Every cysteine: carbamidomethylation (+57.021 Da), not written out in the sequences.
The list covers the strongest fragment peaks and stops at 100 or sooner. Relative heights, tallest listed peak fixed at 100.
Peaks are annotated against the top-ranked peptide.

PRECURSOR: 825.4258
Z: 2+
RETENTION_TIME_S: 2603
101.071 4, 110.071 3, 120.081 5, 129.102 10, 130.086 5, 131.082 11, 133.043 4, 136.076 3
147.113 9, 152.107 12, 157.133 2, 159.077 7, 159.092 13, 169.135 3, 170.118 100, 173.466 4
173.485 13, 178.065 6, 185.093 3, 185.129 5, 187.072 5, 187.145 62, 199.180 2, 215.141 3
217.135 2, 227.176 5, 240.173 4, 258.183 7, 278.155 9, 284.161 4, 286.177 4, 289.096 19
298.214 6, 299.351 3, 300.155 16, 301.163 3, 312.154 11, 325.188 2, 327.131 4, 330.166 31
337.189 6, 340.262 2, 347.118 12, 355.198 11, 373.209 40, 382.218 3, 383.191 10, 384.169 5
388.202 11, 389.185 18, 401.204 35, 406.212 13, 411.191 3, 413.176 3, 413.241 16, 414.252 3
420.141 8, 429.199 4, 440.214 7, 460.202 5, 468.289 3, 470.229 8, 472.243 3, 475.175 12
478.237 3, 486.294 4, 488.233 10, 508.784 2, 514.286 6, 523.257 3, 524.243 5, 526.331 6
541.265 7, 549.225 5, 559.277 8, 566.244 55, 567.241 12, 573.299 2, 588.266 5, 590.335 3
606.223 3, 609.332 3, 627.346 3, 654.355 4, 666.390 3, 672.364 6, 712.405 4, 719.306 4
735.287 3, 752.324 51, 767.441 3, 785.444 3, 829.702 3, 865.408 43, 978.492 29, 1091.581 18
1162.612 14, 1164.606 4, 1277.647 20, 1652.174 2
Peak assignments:
y1 147.11
y2 278.16
y3 406.21
y4 566.24
y5 752.32
y6 865.41
y7 978.49
y8 1091.58
y9 1162.61
y10 1277.65
b2 159.08
b3 373.21
b4 488.23
b5 559.28
b6 672.36
b7 785.44
y1-H2O 129.10
y1-NH3 130.09
y3-H2O 388.20
y3-NH3 389.19
y4-NH3 549.23
y5-NH3 735.29
y9-NH3^2+ 573.30
b3-H2O 355.20
b4-H2O 470.23
b5-H2O 541.27
b6-H2O 654.36
b7-H2O 767.44
a2 131.08
internal AL-CO 157.13
internal AL 185.13
internal DA 187.07
internal LL-CO 199.18
internal LL 227.18
internal AK[hydroxyisobutyryl]-CO 258.18
internal AK[hydroxyisobutyryl] 286.18
internal CQ 289.10
internal ALL 298.21
internal DAL 300.16
internal K[hydroxyisobutyryl]D 330.17
internal LLL 340.26
internal WC 347.12
internal AK[hydroxyisobutyryl]D 401.20
internal DALL 413.24
internal CQM 420.14
internal LWC 460.20
internal AK[hydroxyisobutyryl]DA 472.24
internal WCQ 475.18
internal K[hydroxyisobutyryl]DAL 514.29
imm. Q 101.07
imm. C(cam) 133.04
imm. W 159.09
Putative IDs:
  SAK[hydroxyisobutyryl]DALLLWCQMK - 0.90
Precursor mass error: +3.2 ppm
Matched intensity: 64%
Backbone bonds with an ion: 11 of 12
Order taken from the database: S1-A2

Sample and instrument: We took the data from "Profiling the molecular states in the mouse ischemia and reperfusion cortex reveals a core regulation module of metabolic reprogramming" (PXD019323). The sample was taken from Mus musculus. Proteins were proteolysed with trypsin. Recorded with HCD fragmentation (instrument: Q Exactive Plus).